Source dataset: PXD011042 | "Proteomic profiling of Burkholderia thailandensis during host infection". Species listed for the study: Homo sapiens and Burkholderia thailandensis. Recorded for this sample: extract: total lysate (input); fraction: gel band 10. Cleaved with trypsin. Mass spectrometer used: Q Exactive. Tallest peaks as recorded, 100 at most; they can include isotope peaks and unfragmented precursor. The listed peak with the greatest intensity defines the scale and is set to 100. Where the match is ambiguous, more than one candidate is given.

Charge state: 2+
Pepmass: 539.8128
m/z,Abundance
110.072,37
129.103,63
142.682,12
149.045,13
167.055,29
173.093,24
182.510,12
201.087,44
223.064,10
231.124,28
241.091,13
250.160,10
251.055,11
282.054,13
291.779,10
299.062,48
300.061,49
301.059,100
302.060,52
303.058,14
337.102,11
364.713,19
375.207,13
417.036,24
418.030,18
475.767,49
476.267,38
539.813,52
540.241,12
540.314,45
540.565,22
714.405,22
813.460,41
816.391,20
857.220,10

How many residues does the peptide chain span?
The peptide is 9 residues long.

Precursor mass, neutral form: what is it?
The expression (m/z − 1.00728) × 2 evaluates to 1077.611 Da.

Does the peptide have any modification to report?
The answer is no.

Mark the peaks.
y1-H2O at 129.103; prec++ at 539.813; y8++ at 475.767; prec++ iso1 at 540.314; y7 at 813.460; y8++ iso1 at 476.267; imm H at 110.072; y6 at 714.405; y3 at 375.207

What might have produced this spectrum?
- KHVKPNPMK [98%]

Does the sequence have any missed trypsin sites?
Cleavage was missed after K1, for a total of 1.